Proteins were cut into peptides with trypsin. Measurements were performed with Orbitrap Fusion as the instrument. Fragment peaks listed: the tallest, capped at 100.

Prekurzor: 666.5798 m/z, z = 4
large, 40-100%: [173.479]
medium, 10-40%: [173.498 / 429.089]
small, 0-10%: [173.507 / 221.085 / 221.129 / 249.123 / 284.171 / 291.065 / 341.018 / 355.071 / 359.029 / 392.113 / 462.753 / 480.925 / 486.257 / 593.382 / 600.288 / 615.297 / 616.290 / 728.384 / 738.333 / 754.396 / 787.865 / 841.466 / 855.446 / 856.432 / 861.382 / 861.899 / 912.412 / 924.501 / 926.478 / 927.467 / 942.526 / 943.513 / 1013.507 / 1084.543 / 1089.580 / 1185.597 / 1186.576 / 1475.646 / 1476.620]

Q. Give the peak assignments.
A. 284.171 -> y2, 392.113 -> int C(cm)ET, 462.753 -> b8-H2O^2, 486.257 -> b4, 593.382 -> y5, 615.297 -> b5, 728.384 -> b6, 738.333 -> y13^2, 754.396 -> y6, 787.865 -> y14^2, 841.466 -> b7, 855.446 -> y7, 861.382 -> y15^2, 924.501 -> b8-H2O, 926.478 -> y8, 942.526 -> b8, 1013.507 -> y9, 1084.543 -> y10, 1089.580 -> b9, 1185.597 -> y11, 1475.646 -> y13

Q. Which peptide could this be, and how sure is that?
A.
- KIEDELITFVC(cm)ETASATC(cm)PLVHK (confidence 99%)

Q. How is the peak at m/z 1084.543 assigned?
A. The signal at m/z 1084.543 corresponds to y10, namely the last 10 residues (ASATCPLVHK), charge 1+.